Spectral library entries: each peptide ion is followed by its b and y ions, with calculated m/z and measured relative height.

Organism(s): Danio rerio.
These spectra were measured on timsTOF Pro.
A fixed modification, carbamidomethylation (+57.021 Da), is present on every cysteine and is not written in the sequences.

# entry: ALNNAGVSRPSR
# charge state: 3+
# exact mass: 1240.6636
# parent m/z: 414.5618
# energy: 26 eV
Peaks
- 262.1510 (0.25) "y2"
- 301.6721 (0.14) "y5++"
- 359.2037 (0.20) "y3"
- 379.7170 (0.16) "y7++"
- 415.2356 (0.56) "y8++"
- 472.2570 (0.45) "y9++"
- 484.2514 (0.08) "b5"
- 515.3049 (0.24) "y4"
- 529.2785 (1.00) "y10++"
- 534.2833 (0.14) "b11++"
- 585.8206 (0.22) "y11++"
- 602.3369 (0.15) "y5"
- 701.4053 (0.07) "y6"
- 758.4268 (0.22) "y7"
- 829.4639 (0.17) "y8"
- 1057.5497 (0.07) "y10"

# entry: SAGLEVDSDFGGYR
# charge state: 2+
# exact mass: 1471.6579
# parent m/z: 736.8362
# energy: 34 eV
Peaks
- 329.1819 (0.33) "b4"
- 338.1823 (0.98) "y2"
- 395.2037 (1.00) "y3"
- 452.2252 (0.11) "y4"
- 458.2245 (0.52) "b5"
- 557.2930 (0.55) "b6"
- 599.2936 (0.39) "y5"
- 672.3199 (0.61) "b7"
- 714.3206 (0.11) "y6"
- 759.3519 (0.21) "b8"
- 801.3526 (0.92) "y7"
- 916.3795 (0.39) "y8"
- 1015.4479 (0.23) "y9"
- 1144.4906 (0.37) "y10"

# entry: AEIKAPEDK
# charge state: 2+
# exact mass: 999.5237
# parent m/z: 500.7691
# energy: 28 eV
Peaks
- 201.0870 (0.62) "b2"
- 262.1397 (0.62) "y2"
- 314.1711 (0.37) "b3"
- 391.1823 (0.75) "y3"
- 442.2660 (0.28) "b4"
- 488.2351 (0.83) "y4"
- 513.3031 (0.45) "b5"
- 559.2722 (1.00) "y5"
- 687.3672 (0.59) "y6"
- 739.3985 (0.24) "b7"
- 800.4512 (0.13) "y7"
- 854.4254 (0.13) "b8"
- 929.4938 (0.30) "y8"

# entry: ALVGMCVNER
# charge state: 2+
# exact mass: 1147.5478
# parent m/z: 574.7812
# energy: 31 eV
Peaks
- 304.1616 (0.25) "y2"
- 341.2183 (0.17) "b4"
- 418.2045 (0.55) "y3"
- 472.2588 (0.80) "b5"
- 517.2729 (0.37) "y4"
- 632.2895 (0.28) "b6"
- 677.3035 (0.85) "y5"
- 808.3440 (0.24) "y6"
- 865.3655 (1.00) "y7"
- 964.4339 (0.31) "y8"

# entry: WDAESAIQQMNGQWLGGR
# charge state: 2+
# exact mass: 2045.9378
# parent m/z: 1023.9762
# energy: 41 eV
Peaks
- 289.1619 (1.00) "y3"
- 302.1135 (0.24) "b2"
- 373.1506 (0.46) "b3"
- 402.2459 (0.56) "y4"
- 502.1932 (0.29) "b4"
- 588.3253 (0.33) "y5"
- 589.2253 (0.29) "b5"
- 660.2624 (0.93) "b6"
- 716.3839 (0.10) "y6"
- 773.3464 (0.44) "b7"
- 773.4053 (0.61) "y7"
- 887.4482 (0.13) "y8"
- 901.4050 (0.14) "b8"
- 1018.4887 (0.54) "y9"
- 1146.5472 (0.22) "y10"
- 1160.5040 (0.55) "b10"
- 1274.6058 (0.37) "y11"
- 1387.6899 (0.10) "y12"
- 1458.7271 (0.22) "y13"

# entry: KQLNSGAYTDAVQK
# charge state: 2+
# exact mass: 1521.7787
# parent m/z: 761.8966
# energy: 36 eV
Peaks
- 257.1608 (0.31) "b2"
- 275.1714 (0.28) "y2"
- 370.2449 (0.32) "b3"
- 445.2769 (0.48) "y4"
- 484.2878 (0.31) "b4"
- 560.3038 (0.37) "y5"
- 571.3198 (0.53) "b5"
- 661.3516 (0.65) "y6"
- 824.4149 (0.31) "y7"
- 862.4418 (0.80) "b8"
- 895.4520 (1.00) "y8"
- 952.4734 (0.44) "y9"
- 1039.5055 (0.12) "y10"

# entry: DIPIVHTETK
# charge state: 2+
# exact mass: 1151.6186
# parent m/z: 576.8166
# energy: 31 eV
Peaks
- 326.1711 (0.68) "b3"
- 377.2031 (0.22) "y3"
- 478.2508 (0.59) "y4"
- 615.3097 (0.51) "y5"
- 714.3781 (0.67) "y6"
- 827.4622 (0.44) "y7"
- 905.4727 (0.10) "b8"
- 924.5149 (1.00) "y8"

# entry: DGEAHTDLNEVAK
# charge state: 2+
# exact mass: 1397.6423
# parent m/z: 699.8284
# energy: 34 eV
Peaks
- 218.1499 (0.55) "y2"
- 302.0983 (0.52) "b3"
- 317.2183 (0.66) "y3"
- 373.1354 (1.00) "b4"
- 446.2609 (0.64) "y4"
- 510.1943 (0.21) "b5"
- 611.2420 (0.79) "b6"
- 673.3879 (0.16) "y6"
- 726.2689 (0.34) "b7"
- 788.4149 (0.77) "y7"
- 839.3530 (0.20) "b8"
- 889.4625 (0.50) "y8"
- 1026.5215 (0.16) "y9"
- 1082.4385 (0.34) "b10"
- 1181.5070 (0.32) "b11"
- 1252.5441 (0.16) "b12"

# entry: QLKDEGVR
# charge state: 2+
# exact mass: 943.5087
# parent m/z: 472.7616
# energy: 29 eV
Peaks
- 242.1499 (0.14) "b2"
- 274.1874 (0.19) "y2"
- 331.2088 (0.28) "y3"
- 460.2514 (0.58) "y4"
- 575.2784 (1.00) "y5"
- 671.3359 (0.14) "b6"
- 703.3734 (0.39) "y6"
- 770.4043 (0.05) "b7"
- 816.4574 (0.26) "y7"

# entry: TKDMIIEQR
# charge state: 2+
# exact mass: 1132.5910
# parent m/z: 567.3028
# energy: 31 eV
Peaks
- 230.1499 (0.59) "b2"
- 303.1775 (0.33) "y2"
- 345.1768 (0.33) "b3"
- 432.2201 (0.41) "y3"
- 476.2173 (0.62) "b4"
- 545.3042 (0.80) "y4"
- 658.3882 (0.89) "y5"
- 702.3855 (0.21) "b6"
- 789.4287 (0.64) "y6"
- 904.4557 (1.00) "y7"

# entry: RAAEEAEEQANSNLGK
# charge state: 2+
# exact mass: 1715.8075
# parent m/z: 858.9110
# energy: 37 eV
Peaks
- 317.2183 (0.73) "y3"
- 428.2252 (0.79) "b4"
- 431.2613 (1.00) "y4"
- 518.2933 (0.65) "y5"
- 557.2678 (0.85) "b5"
- 628.3049 (0.69) "b6"
- 632.3362 (0.17) "y6"
- 703.3734 (1.00) "y7"
- 757.3475 (0.54) "b7"
- 960.4745 (0.40) "y9"
- 1014.4487 (0.44) "b9"
- 1160.5542 (0.35) "y11"